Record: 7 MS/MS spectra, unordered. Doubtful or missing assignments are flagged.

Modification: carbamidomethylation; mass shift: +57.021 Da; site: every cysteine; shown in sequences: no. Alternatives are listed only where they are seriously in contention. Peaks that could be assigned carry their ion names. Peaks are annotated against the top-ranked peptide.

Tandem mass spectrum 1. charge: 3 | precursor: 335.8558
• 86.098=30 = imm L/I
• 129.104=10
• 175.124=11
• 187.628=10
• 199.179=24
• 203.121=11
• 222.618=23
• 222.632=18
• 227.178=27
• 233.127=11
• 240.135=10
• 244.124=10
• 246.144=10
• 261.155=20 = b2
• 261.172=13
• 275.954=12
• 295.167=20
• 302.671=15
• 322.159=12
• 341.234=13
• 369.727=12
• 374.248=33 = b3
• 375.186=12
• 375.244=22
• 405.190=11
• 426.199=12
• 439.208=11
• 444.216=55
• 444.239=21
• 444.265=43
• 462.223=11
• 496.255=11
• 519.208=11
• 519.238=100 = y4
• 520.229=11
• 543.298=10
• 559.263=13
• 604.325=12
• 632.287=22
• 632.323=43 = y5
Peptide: LFIIPCSR (70%)
Observed mass: 1004.546 Da

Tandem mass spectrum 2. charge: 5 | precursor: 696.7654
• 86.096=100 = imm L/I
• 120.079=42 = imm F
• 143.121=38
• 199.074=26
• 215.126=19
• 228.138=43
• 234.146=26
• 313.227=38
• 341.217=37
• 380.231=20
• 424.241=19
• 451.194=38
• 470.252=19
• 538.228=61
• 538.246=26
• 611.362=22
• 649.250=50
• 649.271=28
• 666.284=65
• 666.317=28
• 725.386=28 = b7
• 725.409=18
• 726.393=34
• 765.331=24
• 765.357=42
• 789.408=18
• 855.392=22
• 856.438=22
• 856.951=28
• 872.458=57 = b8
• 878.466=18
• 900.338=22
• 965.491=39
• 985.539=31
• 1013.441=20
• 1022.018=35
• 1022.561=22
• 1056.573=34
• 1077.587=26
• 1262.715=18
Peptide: EATVQVPFTSELIVQLLTMKPFTANMQSDIK (60%)
Observed mass: 3478.791 Da

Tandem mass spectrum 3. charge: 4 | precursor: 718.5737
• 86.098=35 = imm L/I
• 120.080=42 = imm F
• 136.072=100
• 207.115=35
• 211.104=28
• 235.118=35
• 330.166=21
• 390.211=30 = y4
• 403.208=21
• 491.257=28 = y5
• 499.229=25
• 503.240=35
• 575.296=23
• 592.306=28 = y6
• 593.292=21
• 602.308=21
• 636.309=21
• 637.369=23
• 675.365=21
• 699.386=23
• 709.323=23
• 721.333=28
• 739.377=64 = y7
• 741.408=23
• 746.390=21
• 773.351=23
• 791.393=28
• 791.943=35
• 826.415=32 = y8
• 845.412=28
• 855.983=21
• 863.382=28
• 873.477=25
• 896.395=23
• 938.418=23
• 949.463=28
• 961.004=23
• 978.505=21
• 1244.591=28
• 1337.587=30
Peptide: KEDDFLNNAMSSLYSGWSSFTTGASR (60%)
Observed mass: 2870.266 Da

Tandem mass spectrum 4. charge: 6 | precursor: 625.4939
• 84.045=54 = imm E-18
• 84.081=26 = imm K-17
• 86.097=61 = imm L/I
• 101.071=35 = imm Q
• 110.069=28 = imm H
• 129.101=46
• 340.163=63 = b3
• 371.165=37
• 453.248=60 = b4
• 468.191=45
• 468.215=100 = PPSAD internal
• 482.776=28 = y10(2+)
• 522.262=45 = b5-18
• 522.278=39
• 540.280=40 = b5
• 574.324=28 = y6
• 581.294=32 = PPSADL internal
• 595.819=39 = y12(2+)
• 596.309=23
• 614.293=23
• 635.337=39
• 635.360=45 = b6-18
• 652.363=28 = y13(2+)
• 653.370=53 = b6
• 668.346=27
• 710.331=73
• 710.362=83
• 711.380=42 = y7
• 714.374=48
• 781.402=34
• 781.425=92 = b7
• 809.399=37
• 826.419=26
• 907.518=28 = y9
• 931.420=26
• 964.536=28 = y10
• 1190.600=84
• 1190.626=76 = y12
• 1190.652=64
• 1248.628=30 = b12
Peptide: TTHLSIQPPSADLEVQAGQEDVKLPEGPVHEGAGLK (90%)
Elemental formula: C163H263N45O56
Calculated mass: 3746.9115 Da
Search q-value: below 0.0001
Taxon: Homo sapiens
Observed mass: 3746.920 Da

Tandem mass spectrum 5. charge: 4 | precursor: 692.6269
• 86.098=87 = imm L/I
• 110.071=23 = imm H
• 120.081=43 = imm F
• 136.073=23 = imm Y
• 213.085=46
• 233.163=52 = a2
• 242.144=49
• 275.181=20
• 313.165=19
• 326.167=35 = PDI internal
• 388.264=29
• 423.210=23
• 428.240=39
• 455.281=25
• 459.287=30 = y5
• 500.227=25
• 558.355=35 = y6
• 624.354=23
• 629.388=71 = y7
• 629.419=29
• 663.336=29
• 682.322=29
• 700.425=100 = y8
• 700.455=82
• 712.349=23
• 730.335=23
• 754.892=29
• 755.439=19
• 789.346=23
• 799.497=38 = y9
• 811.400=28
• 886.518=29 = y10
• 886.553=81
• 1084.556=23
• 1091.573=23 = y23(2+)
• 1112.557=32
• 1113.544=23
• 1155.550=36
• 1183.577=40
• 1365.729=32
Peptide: LFPDIPIGYSGHETGIAISVAAVALGAK (60%)
Observed mass: 2766.478 Da

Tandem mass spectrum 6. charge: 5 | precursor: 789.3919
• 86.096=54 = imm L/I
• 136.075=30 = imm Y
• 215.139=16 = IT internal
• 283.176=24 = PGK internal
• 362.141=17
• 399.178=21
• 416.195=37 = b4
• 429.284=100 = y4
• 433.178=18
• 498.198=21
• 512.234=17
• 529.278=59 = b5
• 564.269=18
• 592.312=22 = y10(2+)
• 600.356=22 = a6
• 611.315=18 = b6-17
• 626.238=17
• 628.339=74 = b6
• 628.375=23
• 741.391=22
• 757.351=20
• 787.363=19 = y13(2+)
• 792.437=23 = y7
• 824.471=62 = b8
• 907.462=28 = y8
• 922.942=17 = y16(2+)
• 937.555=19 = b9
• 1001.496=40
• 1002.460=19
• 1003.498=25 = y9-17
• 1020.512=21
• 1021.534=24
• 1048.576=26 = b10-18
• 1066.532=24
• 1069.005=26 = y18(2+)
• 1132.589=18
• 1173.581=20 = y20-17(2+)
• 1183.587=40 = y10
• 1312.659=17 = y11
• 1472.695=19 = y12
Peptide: NPFGLVPVLENSQGQLIYESAITCEYLDEAYPGKK (90%)
Elemental formula: C178H272N42O57S
Calculated mass: 3941.9397 Da
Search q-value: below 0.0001
Taxon: Homo sapiens
Observed mass: 3941.923 Da

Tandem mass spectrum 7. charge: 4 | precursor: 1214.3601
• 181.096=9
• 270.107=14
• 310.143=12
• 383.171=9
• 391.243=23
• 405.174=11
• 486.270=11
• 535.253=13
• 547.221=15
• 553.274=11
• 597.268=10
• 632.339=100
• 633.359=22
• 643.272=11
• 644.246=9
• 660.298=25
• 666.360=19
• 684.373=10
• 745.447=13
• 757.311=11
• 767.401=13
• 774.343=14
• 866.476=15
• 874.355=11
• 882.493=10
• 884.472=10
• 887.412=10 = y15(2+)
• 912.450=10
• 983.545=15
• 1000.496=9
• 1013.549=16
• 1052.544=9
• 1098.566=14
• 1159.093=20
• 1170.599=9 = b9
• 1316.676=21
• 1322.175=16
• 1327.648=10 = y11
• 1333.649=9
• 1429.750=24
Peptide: HLCLFIWLSMNVLLFWKTFLLYNQGPEYHYLHQMLGELS (60%)
Observed mass: 4853.411 Da

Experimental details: Sample: Homo sapiens. Cleaved with trypsin. Source instrument: TripleTOF 5600.